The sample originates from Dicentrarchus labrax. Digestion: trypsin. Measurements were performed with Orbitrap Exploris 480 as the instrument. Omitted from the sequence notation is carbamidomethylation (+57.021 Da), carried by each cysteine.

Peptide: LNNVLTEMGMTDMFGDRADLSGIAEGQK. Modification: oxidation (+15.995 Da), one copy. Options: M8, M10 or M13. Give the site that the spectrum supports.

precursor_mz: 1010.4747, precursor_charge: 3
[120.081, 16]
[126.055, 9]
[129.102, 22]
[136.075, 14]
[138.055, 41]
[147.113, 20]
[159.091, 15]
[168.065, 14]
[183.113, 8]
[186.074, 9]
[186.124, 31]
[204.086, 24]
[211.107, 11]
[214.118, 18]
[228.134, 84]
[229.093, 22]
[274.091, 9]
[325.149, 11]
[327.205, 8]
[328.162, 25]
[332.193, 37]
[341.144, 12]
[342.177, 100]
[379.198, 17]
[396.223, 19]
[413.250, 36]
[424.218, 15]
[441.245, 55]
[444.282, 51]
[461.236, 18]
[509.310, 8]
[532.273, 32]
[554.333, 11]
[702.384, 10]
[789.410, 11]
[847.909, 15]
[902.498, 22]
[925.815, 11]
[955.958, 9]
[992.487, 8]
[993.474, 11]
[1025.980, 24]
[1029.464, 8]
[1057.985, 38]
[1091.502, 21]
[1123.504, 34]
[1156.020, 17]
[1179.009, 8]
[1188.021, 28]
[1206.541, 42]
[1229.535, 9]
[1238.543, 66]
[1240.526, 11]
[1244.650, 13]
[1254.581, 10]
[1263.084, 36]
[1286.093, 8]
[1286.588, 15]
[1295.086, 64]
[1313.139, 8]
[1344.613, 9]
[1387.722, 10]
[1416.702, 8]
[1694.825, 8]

For y19++ at 1029.464 and y20++ at 1057.985, M10 gives a match and placement on M8 gives none. M10 fits y16++ at 847.909, y18++ at 955.958 and y16 at 1694.825; the alternative, M13, fails to. Modification site M10, peptide LNNVLTEMGM[Oxidation]TDMFGDRADLSGIAEGQK.

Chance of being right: 0.95
Fragment assignments: b3 at 342.177 | b2 at 228.134 | y23++ at 1238.543 | y24++ at 1295.086 | b4 at 441.245 | y23-CH4SO++ at 1206.541 | y20++ at 1057.985 | y3 at 332.193 | a4 at 413.250 | y24-CH4SO++ at 1263.084 | y21++ at 1123.504 | y5 at 532.273 | int. NV-CO at 186.124 | y22++ at 1188.021 | int. NNV at 328.162 | y20-CH4SO++ at 1025.980 | y1-H2O at 129.102 | y9 at 902.498 | int. NN at 229.093 | y21-CH4SO++ at 1091.502 | y1 at 147.113 | y4 at 461.236 | int. NV at 214.118 | b21-NH3++ at 1156.020 | Imm-F at 120.081 | y24-NH3++ at 1286.588 | y16++ at 847.909 | b4-NH3 at 424.218 | y12 at 1244.650 | b3-NH3 at 325.149 | b5 at 554.333 | y8 at 789.410 | b2-NH3 at 211.107 | y7 at 702.384 | y23-H2O++ at 1229.535 | y25++ at 1344.613 | y18++ at 955.958 | y16 at 1694.825 | y19++ at 1029.464 | y24-H2O++ at 1286.093 | y14 at 1416.702 | y22-H2O++ at 1179.009 | int. NVL at 327.205